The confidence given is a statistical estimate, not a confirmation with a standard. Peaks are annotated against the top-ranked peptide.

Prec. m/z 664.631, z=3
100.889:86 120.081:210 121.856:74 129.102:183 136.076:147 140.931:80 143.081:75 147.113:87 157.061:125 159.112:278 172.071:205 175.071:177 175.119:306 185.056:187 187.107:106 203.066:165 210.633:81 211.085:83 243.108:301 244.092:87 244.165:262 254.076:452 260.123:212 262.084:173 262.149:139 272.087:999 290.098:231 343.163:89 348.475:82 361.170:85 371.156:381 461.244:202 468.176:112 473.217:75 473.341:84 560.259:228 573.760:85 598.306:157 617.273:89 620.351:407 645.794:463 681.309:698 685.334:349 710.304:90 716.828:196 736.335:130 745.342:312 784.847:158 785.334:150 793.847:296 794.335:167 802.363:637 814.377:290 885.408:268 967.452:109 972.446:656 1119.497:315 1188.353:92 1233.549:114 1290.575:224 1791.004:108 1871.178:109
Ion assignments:
175.119 y1 +R
262.149 y2 +S
461.244 y4 +QA
598.306 y5 +H
685.334 y6 +S
814.377 y7 +E
885.408 y8 +A
972.446 y9 +S
1119.497 y10 +F
560.259 y10²⁺
1233.549 y11 +N
617.273 y11²⁺
1290.575 y12 +G
645.794 y12²⁺
681.309 y13²⁺ +A
716.828 y14²⁺ +A
745.342 y15²⁺ +G
802.363 y16²⁺ +N
203.066 b2 +DS
290.098 b3 +S
736.335 y15-H2O²⁺
793.847 y16-NH3²⁺
185.056 b2-H2O
272.087 b3-H2O
371.156 b4-H2O
175.071 a2
143.081 AA internal
159.112 SV-CO internal
172.071 NG internal
187.107 SV internal
243.108 NGA internal
120.081 Imm-F
Rank 1: DSSVNGAAGNFSAESHQASR
Reliability: 0.99
Chemical formula: C79H122N28O33
Theoretical neutral mass: 1990.8729 Da
Intensity explained: 69%
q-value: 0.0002

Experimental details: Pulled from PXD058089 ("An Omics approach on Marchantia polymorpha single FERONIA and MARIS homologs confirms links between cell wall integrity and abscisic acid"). The origin of the sample is Marchantia polymorpha. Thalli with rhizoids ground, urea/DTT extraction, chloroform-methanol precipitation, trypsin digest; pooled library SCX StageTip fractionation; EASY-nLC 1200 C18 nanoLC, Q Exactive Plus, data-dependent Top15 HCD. Sample details: run type: fraction series; material: thallus with rhizoids; pooled conditions: Tak-1, Tak-2, Mpfer-1, Mpmri-1; extract: strong cation exchange fractionation; fraction: SCX fraction 5. Digestion: trypsin. Instrument used: Q Exactive Plus. Fragmentation used: HCD.